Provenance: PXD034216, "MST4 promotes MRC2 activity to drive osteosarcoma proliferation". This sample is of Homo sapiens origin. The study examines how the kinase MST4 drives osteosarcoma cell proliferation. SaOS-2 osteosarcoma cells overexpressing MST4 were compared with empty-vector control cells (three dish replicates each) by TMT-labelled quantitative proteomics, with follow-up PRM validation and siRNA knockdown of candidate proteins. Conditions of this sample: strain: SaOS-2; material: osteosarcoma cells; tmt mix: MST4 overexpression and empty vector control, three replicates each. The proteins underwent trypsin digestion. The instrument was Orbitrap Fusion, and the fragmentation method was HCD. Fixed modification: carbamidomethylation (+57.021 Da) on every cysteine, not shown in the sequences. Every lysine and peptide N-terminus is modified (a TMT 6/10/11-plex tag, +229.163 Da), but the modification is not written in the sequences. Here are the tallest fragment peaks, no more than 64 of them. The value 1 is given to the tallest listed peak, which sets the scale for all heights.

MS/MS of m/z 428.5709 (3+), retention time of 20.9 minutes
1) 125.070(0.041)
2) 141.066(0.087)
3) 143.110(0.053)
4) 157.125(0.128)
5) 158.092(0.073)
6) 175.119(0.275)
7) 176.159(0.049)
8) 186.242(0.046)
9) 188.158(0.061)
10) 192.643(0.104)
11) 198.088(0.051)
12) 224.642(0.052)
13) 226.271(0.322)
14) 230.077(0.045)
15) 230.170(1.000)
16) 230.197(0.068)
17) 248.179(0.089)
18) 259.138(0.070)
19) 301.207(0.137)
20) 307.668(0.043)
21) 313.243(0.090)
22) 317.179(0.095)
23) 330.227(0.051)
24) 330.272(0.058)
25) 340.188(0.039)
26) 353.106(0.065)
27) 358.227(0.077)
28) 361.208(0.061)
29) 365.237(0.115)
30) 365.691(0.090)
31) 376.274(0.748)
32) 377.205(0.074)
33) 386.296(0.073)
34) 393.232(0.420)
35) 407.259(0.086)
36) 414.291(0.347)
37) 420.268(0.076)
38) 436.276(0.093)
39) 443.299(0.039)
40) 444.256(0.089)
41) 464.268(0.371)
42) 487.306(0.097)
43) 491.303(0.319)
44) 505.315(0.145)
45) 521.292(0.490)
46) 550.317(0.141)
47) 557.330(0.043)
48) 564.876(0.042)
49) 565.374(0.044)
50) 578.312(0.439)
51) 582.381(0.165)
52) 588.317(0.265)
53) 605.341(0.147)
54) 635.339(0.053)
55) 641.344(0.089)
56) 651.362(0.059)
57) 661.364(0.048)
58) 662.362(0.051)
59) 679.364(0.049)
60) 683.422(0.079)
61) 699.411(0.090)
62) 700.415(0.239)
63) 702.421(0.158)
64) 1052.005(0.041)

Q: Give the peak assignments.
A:
- y1+ +K, 376.274
- y2+ +D, 491.303
- y3+ +N, 605.341
- b1+ +Y, 393.232
- b2+ +A, 464.268
- b3+ +G, 521.292
- b4+ +G, 578.312
- b5+ +T, 679.364
- y3-NH3+, 588.317
- a1+, 365.237
- a2+, 436.276
- a4+, 550.317
- a5+, 651.362
- whole tag, 230.170

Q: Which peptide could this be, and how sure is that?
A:
  YAGGTNDK 99%

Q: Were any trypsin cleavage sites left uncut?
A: No missed cleavages.

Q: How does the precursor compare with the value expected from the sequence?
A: Calc. m/z 428.5714, error -1.1 ppm.

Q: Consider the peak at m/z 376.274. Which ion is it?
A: Peak at m/z 376.274, assigned y1+: the last residue (K), charge 1+.